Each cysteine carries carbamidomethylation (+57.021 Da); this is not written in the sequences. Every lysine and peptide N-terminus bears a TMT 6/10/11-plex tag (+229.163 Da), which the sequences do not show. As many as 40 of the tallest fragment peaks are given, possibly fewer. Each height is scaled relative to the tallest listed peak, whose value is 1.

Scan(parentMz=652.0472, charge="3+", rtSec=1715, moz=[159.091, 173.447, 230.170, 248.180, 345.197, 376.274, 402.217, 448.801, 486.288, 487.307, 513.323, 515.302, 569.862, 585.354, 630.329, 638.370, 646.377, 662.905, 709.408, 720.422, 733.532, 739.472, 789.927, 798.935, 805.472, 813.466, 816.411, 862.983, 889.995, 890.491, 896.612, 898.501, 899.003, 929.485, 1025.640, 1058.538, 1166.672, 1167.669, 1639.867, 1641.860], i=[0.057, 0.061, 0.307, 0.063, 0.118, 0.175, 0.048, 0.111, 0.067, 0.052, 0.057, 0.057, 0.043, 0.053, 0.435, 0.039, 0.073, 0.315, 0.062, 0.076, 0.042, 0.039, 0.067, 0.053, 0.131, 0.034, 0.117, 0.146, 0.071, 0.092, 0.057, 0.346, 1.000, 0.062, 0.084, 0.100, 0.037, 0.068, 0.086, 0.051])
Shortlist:
* DGIDWLEYKK (99%)
PTMs: only the fixed ones
Elemental formula: C83[13C]12H147N16[15N]3O24
Theoretical neutral mass: 1953.1180 Da
Mass error: +0.9 ppm
Share of listed intensity explained: 51%
Bond coverage: 9 of 9
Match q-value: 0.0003
Neutral mass: 1953.120 Da
Order not fixed by the main ion series: none
Marked peaks: 630.33: b4, 662.91: y6(2+), 230.17: tag ion, 376.27: y1, 805.47: y9(2+), 345.20: b1, 816.41: b5, 448.80: y3(2+), 1058.54: b7, 1025.64: y4, 720.42: y7(2+), 646.38: p-17(3+), 789.93: b9(2+), 929.49: b6, 515.30: b3, 159.09: imm(W), 513.32: y4(2+), 487.31: a3, 402.22: b2, 569.86: y5(2+), 733.53: y2

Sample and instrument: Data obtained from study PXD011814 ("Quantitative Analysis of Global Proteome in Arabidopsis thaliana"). The biological source of the sample is Arabidopsis thaliana. The sample: material: seedling. Protease used: trypsin. The peptide ions were fragmented by HCD; the mass spectrometer was Q Exactive.